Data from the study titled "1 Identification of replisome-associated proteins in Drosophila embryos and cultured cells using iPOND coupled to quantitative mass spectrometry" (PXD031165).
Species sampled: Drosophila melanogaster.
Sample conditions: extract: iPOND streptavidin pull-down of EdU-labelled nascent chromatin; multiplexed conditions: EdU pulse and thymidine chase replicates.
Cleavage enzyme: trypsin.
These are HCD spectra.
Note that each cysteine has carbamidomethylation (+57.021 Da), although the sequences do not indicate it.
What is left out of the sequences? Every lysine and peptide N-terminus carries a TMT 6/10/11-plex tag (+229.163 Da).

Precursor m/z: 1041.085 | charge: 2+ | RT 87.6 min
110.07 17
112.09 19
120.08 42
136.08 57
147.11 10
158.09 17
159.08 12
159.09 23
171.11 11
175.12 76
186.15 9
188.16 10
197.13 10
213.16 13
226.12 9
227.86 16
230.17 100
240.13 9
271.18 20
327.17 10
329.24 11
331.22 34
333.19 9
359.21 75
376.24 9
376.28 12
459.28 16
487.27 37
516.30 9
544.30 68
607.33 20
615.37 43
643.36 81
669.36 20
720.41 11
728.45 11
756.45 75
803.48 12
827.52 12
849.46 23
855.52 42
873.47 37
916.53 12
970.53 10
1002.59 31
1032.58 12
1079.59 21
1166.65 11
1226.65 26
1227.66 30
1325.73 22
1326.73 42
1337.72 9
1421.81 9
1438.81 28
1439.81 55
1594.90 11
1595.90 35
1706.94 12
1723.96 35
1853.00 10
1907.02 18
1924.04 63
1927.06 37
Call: EQGVLVFYNGLSASVLR
Probability: 99%
Next best: n/a
Molecular formula: C92[13C]4H154N23[15N]O27
Monoisotopic mass: 2080.1520 Da
Explained intensity: 63%
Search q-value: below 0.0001
Source protein: BcDNA.GH02431 (Dic1, Q9Y166)
Protein positions: 53-69
Residues whose order the peaks leave open: N9-L16
Annotated peaks: imm(R-NH3) (112.09), imm(F) (120.08), imm(Y) (136.08), y1-NH3 (158.09), internal-SA (159.08), internal-GL (171.11), y1 (175.12), internal-VL (213.16), cleaved tag (230.17), y2-NH3 (271.18), a1 (331.22), b1 (359.21), a2 (459.28), b2 (487.27), a3 (516.30), b3 (544.30), a4 (615.37), b4 (643.36), a5 (728.45), b5 (756.45), a6 (827.52), b6 (855.52), y9 (916.53), b7 (1002.59), prec-NH3^2 (1032.58), y10 (1079.59), y11 (1226.65), y11+i (1227.66), y12 (1325.73), y13 (1438.81), y15 (1594.90)